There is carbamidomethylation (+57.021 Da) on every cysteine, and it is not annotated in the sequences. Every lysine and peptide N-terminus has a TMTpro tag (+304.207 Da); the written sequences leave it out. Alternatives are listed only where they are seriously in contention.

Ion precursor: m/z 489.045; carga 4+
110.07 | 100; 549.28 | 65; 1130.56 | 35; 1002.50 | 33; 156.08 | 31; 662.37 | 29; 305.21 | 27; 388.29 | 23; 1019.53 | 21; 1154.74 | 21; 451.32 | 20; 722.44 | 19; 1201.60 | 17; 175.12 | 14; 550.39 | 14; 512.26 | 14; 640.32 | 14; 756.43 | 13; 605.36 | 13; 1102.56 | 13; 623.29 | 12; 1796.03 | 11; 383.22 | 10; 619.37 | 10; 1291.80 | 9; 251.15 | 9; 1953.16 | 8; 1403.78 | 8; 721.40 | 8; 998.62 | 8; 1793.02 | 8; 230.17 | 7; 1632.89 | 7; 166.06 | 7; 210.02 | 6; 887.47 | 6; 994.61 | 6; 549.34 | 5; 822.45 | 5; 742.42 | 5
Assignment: EDIHKGDVK (secure)
Chemical formula: C68[13C]21H148N16[15N]6O25
Calculated monoisotopic mass: 1952.1513 Da
Share of listed intensity explained: 50%
Backbone bonds with an ion: 6 of 8
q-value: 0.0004
Organism: Python bivittatus
Measured neutral mass: 1952.151 Da
Matched peaks:
110.07  imm H
549.28  b2
662.37  b3
305.21  whole tag
1154.74  y5
451.32  y1
722.44  y4
550.39  y2
605.36  internal KGD
1291.80  y6
251.15  internal IH
1953.16  precursor
1403.78  b7
742.42  internal HKGD

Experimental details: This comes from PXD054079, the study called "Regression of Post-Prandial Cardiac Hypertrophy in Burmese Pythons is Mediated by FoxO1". Sample species: Python bivittatus. Recorded for this sample: material: heart ventricle tissue; mixed: pooled feeding timepoints (TMT multiplex). Proteins were digested with trypsin. Instrument used: Q Exactive HF-X. The software merged each recognised isotope cluster into one peak at charge 1.